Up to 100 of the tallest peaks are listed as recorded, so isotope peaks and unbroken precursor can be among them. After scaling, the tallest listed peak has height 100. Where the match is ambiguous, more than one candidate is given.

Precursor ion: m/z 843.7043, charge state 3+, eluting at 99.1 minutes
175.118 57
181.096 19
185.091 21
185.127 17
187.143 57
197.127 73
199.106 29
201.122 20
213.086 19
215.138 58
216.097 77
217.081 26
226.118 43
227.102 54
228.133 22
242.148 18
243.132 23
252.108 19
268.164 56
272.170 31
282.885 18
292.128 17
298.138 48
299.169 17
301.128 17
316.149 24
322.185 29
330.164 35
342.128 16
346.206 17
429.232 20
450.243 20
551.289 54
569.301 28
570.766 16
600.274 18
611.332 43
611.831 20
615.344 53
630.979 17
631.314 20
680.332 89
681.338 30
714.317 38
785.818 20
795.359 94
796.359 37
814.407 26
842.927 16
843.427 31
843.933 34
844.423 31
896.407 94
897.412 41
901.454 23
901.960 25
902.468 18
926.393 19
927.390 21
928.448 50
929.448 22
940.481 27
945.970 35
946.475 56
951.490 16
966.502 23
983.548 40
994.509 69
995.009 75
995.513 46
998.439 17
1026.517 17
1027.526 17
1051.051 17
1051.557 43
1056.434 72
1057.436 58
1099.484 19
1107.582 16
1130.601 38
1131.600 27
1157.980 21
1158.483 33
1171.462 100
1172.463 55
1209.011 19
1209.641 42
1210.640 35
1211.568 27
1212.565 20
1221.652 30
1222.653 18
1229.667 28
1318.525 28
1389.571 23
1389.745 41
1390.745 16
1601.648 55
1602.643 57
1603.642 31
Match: LTALDYHNPDAFDC[Carbamidomethyl]TDETQFR (confidence 99%)
Mods: carbamidomethylation on C14 | Molecular formula: C109H157N29O39S | Calculated mass: 2528.0914 Da | Share of listed intensity explained: 43% | Bonds covered: 14 of 20 | Protein's organism: Sparus aurata | Residues the ladder does not order: L1-T2, A3-H7, P9-D10
Assignments: [(175.118, "y1"), (322.185, "y2"), (450.243, "y3"), (551.289, "y4"), (680.332, "y5"), (795.359, "y6"), (896.407, "y7"), (1056.434, "y8"), (1171.462, "y9"), (1318.525, "y10"), (1389.571, "y11"), (1601.648, "y13"), (1157.980, "y19(2+)"), (215.138, "b2"), (814.407, "b7"), (928.448, "b8"), (570.766, "b10(2+)"), (1211.568, "b11"), (197.127, "b2-H2O"), (268.164, "b3-H2O"), (187.143, "a2"), (681.338, "y5 iso1"), (796.359, "y6 iso1"), (897.412, "y7 iso1"), (929.448, "b8 iso1"), (1057.436, "y8 iso1"), (1158.483, "y19(2+) iso1"), (1172.463, "y9 iso1"), (1212.565, "b11 iso1"), (1602.643, "y13 iso1"), (1603.642, "y13 iso2")]

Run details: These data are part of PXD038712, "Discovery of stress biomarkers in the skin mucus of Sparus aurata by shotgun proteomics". Species of origin: Sparus aurata. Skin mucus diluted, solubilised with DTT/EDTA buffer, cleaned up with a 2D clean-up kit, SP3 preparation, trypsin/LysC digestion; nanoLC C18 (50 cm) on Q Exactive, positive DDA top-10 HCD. The sample: material: skin mucus; treatment: hypoxia. Proteolysis was carried out with trypsin. Spectra were acquired on Q Exactive.